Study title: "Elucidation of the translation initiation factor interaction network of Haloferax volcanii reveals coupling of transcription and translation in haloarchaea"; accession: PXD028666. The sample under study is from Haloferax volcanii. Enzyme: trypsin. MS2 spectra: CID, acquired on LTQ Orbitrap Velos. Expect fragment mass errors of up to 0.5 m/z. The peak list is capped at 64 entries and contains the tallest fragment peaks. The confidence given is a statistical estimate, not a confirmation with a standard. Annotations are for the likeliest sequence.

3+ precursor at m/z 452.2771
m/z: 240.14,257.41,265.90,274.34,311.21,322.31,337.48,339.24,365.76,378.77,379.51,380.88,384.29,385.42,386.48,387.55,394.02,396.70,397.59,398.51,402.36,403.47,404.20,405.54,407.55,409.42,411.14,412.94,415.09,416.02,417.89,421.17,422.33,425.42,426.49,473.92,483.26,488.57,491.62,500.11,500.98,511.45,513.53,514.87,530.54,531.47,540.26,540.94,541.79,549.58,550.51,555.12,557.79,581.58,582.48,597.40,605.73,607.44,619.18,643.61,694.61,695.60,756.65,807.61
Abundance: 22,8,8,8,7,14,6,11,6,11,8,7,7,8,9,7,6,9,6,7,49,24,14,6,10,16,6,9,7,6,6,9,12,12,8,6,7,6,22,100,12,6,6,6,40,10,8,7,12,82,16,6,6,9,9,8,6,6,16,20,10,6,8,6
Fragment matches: {"y2": 274.34, "y3": 402.36, "y4": 530.54, "y4^2": 265.90, "y5": 643.61, "y5^2": 322.31, "y6": 756.65, "y6^2": 378.77, "y8^2": 500.11, "y9^2": 549.58, "b9^2": 541.79, "y3-17": 385.42, "b2-18": 240.14, "b3-18": 339.24, "y4 isotope": 531.47}
First choice: EQVNKLLKQVR, 99%
Theoretical neutral mass: 1353.8092 Da | Share of listed intensity explained: 49% | Cleavages seen: 7 of 10 | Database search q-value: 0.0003 | Residues whose order the peaks leave open: E1-Q2, N4-K5, V10-R11